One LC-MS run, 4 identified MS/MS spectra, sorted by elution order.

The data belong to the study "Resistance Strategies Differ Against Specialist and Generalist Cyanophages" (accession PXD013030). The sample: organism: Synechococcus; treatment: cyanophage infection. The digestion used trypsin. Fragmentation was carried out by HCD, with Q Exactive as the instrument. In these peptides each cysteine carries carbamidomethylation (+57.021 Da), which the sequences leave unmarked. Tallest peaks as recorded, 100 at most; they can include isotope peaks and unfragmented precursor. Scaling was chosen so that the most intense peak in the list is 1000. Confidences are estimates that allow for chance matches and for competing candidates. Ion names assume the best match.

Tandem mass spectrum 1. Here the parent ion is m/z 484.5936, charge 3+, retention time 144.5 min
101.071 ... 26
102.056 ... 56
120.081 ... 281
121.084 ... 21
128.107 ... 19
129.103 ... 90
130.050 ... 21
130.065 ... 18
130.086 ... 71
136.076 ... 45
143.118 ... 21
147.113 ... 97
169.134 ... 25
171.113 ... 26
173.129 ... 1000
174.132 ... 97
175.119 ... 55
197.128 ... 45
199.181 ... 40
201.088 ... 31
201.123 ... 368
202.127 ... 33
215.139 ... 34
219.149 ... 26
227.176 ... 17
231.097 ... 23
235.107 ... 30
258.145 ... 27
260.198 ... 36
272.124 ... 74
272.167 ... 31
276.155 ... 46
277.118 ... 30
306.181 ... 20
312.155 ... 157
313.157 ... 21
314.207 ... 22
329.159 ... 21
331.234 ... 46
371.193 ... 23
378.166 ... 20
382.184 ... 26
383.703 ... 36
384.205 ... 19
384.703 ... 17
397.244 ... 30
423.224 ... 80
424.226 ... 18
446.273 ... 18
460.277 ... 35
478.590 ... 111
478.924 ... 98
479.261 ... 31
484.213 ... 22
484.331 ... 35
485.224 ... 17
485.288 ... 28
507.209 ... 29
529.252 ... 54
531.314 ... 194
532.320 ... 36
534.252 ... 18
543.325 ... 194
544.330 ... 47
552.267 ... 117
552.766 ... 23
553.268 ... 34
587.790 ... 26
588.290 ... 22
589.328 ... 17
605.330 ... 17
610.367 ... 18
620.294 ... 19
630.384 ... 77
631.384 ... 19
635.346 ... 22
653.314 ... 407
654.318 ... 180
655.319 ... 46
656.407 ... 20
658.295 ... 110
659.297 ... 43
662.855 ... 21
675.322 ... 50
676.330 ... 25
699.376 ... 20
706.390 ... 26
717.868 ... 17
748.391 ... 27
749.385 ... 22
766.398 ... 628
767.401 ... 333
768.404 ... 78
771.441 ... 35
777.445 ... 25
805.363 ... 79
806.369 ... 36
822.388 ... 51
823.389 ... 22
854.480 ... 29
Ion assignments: y1 = 147.113 | y2 = 260.198 | y3 = 331.234 | y4 = 460.277 | y5 = 531.314 | y6 = 630.384 | y7 = 777.445 | y10(2+) = 605.330 | b5 = 675.322 | b6 = 822.388 | y1-18 = 129.103 | y1-17 = 130.086 | y3-17 = 314.207 | b3-17 = 382.184 | b4-17 = 529.252 | b5-17 = 658.295 | b5-18(2+) = 329.159 | b6-17 = 805.363 | b9-18(2+) = 552.267 | b10-18(2+) = 587.790 | a1 = 101.071 | p-18(3+) = 478.590 | internal AEA = 272.124 | internal VAEA = 371.193 | E immonium = 102.056 | F immonium = 120.081 | F immonium iso1 = 121.084 | p-18(3+) iso1 = 478.924 | p-18(3+) iso2 = 479.261 | y5 iso1 = 532.320 | b9-18(2+) iso1 = 552.766 | b10-18(2+) iso1 = 588.290 | y6 iso1 = 631.384 | b5-17 iso1 = 659.297 | b5 iso1 = 676.330 | b6-17 iso1 = 806.369 | b6 iso1 = 823.389
Putative IDs:
- QNRFEFVAEAIK (confidence 0.99)
Explained intensity: 31%
Bonds covered: 8 of 11
Residues whose order the peaks leave open: Q1-N2, R3-E5

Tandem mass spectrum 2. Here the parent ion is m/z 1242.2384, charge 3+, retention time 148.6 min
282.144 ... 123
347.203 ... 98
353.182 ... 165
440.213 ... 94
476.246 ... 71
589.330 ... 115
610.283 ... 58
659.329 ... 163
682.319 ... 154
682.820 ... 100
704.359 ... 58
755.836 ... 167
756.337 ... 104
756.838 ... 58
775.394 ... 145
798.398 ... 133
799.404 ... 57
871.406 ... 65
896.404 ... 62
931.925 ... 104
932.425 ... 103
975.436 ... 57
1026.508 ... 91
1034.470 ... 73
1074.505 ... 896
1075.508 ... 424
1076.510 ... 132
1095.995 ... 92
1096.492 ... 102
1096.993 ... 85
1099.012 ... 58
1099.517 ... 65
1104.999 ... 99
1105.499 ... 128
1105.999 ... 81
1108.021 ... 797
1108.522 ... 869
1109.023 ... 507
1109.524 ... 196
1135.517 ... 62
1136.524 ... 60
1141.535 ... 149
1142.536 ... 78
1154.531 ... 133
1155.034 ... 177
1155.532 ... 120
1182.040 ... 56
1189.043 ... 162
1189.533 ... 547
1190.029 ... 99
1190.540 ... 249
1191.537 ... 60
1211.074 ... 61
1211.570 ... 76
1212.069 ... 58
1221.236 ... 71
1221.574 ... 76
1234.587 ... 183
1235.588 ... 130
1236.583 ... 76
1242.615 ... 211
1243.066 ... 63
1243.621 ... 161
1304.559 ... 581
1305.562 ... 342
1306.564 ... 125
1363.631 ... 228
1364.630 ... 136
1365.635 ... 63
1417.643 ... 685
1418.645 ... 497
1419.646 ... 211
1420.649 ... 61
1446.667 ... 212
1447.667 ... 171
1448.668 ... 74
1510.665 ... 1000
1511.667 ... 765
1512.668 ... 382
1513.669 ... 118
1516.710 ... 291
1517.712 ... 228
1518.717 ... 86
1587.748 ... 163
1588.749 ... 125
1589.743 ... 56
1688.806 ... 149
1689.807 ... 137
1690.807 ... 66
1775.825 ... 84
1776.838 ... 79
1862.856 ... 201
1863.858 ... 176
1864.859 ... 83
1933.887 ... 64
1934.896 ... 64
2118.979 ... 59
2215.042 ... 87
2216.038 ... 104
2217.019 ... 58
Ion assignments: y3 = 347.203 | y4 = 476.246 | y5 = 589.330 | y6 = 704.359 | y7 = 775.394 | y10 = 1074.505 | y11 = 1189.533 | y12 = 1304.559 | y13 = 1417.643 | y14 = 1516.710 | y15 = 1587.748 | y16 = 1688.806 | y17 = 1775.825 | y19 = 1933.887 | b5 = 659.329 | b7 = 871.406 | b8 = 1034.470 | b9 = 1135.517 | b10 = 1234.587 | b11 = 1363.631 | b11(2+) = 682.319 | b15(2+) = 896.404 | b16(2+) = 931.925 | b17(2+) = 975.436 | b20(2+) = 1104.999 | b21(2+) = 1154.531 | b22(2+) = 1211.074 | b20-18(2+) = 1095.995 | p(2+) = 1862.856 | b11(2+) iso1 = 682.820 | b16(2+) iso1 = 932.425 | y10 iso1 = 1075.508 | y10 iso2 = 1076.510 | b20-18(2+) iso1 = 1096.492 | b20-18(2+) iso2 = 1096.993 | b20(2+) iso1 = 1105.499 | b20(2+) iso2 = 1105.999 | b9 iso1 = 1136.524 | b21(2+) iso1 = 1155.034 | b21(2+) iso2 = 1155.532 | y11 iso1 = 1190.540 | y11 iso2 = 1191.537 | b22(2+) iso1 = 1211.570 | b22(2+) iso2 = 1212.069 | b10 iso1 = 1235.588 | b10 iso2 = 1236.583 | y12 iso1 = 1305.562 | y12 iso2 = 1306.564 | b11 iso1 = 1364.630 | b11 iso2 = 1365.635 | y13 iso1 = 1418.645 | y13 iso2 = 1419.646 | y13 iso3 = 1420.649 | y14 iso1 = 1517.712 | y14 iso2 = 1518.717 | y15 iso1 = 1588.749 | y15 iso2 = 1589.743 | y16 iso1 = 1689.807 | y16 iso2 = 1690.807 | y17 iso1 = 1776.838 | y19 iso1 = 1934.896
Putative IDs:
- M[+15.9949]QNLRPDYTVEM[+31.9898]PPAASSTAVLDDPSDADLEATR (confidence 0.85)
Explained intensity: 56%
Bonds covered: 21 of 33
Residues whose order the peaks leave open: M1-R5, P6-D7, M12-A15, P25-D27, A32-R34

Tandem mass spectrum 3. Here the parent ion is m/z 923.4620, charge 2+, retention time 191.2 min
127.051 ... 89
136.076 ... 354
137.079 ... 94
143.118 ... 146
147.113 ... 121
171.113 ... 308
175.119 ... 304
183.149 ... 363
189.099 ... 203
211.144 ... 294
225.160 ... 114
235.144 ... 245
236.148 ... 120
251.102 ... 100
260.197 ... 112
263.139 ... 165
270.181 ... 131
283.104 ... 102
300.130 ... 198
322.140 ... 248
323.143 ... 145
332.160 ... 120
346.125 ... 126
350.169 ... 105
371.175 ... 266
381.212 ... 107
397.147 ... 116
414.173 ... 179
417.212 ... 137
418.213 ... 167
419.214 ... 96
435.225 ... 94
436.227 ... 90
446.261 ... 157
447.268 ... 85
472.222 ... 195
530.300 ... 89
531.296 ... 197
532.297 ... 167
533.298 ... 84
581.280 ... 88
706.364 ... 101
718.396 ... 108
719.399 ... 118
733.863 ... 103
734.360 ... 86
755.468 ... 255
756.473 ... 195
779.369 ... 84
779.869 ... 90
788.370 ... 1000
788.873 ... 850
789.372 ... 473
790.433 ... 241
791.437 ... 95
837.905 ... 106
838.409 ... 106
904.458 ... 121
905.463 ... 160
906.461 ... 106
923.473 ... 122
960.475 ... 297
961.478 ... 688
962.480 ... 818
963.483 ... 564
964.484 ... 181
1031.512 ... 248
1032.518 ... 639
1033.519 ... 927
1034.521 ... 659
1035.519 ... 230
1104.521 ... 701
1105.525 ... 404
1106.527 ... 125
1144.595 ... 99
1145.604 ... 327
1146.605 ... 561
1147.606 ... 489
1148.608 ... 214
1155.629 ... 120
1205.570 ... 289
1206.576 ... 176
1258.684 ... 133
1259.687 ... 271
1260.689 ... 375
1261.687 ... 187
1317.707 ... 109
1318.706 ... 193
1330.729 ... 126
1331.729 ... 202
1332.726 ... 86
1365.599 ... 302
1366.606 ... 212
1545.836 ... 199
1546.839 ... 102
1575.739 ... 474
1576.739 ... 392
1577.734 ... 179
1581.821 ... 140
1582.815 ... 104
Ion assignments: y1 = 147.113 | y6 = 706.364 | y9 = 1104.521 | y10 = 1205.570 | y11 = 1365.599 | y13 = 1575.739 | y13(2+) = 788.370 | y14(2+) = 837.905 | b2 = 171.113 | b3 = 270.181 | y13-18(2+) = 779.369 | a2 = 143.118 | internal DET = 346.125 | internal PLC = 371.175 | internal PLCT = 472.222 | y13-18(2+) iso1 = 779.869 | y13(2+) iso1 = 788.873 | y13(2+) iso2 = 789.372 | y14(2+) iso1 = 838.409 | y9 iso1 = 1105.525 | y9 iso2 = 1106.527 | y10 iso1 = 1206.576 | y11 iso1 = 1366.606 | y13 iso1 = 1576.739 | y13 iso2 = 1577.734
Putative IDs:
- GLVPLCTPWDETSLEK with an M+1 precursor (confidence 0.98)
Explained intensity: 31%
Bonds covered: 7 of 15
Residues whose order the peaks leave open: G1-L2, P4-L5, P8-D10, E11-E15

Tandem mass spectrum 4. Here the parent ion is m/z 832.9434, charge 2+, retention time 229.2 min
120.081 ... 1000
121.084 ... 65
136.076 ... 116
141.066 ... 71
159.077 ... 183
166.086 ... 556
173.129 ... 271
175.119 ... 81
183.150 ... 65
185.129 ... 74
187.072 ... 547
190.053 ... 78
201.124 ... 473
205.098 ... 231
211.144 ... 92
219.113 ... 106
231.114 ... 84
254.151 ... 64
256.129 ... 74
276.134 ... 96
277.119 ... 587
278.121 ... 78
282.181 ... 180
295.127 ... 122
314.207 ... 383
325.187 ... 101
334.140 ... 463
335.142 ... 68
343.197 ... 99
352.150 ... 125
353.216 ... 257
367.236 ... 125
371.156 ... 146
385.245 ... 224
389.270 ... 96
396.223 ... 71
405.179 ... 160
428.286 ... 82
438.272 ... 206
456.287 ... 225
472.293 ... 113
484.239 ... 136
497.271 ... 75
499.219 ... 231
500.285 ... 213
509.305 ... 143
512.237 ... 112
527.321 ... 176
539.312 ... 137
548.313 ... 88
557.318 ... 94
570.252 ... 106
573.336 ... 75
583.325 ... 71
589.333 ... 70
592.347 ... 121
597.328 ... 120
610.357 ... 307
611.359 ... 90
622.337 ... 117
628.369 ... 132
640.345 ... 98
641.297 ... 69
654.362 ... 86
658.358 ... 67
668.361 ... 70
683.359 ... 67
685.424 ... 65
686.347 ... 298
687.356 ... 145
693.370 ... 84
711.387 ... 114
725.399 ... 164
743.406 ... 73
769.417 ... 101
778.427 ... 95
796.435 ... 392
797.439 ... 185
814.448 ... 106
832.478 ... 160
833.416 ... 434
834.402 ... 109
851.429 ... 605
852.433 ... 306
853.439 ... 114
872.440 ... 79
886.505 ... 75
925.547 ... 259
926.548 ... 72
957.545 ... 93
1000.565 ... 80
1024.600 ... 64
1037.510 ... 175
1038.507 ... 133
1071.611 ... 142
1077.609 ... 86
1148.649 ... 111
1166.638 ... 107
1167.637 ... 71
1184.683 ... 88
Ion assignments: y1 = 166.086 | y2 = 295.127 | y3 = 352.150 | y4 = 499.219 | y5 = 570.252 | y6 = 641.297 | y8 = 851.429 | y9 = 1037.510 | b2 = 201.124 | b3 = 314.207 | b4 = 385.245 | b5 = 456.287 | b6 = 527.321 | b7 = 628.369 | b8 = 814.448 | y2-18 = 277.119 | y3-18 = 334.140 | b4-18 = 367.236 | b5-18 = 438.272 | b6-18 = 509.305 | b7-18 = 610.357 | b8-18 = 796.435 | b11-18 = 1077.609 | b12-18 = 1148.649 | a2 = 173.129 | a5 = 428.286 | internal GE-28 = 159.077 | internal PL-28 = 183.150 | internal LA = 185.129 | internal GE = 187.072 | internal FG = 205.098 | internal PL = 211.144 | internal AF = 219.113 | internal AFG = 276.134 | internal PLA = 282.181 | internal PLAA = 353.216 | internal AFGE = 405.179 | internal PLAAF = 500.285 | F immonium = 120.081 | F immonium iso1 = 121.084 | y2-18 iso1 = 278.121 | y3-18 iso1 = 335.142 | b7-18 iso1 = 611.359 | b8-18 iso1 = 797.439 | y8 iso1 = 852.433 | y8 iso2 = 853.439 | y9 iso1 = 1038.507
Putative IDs:
- SLLAAATWPLAAFGEF (confidence 0.99)
Explained intensity: 65%
Bonds covered: 13 of 15
Residues whose order the peaks leave open: S1-L2, P9-L10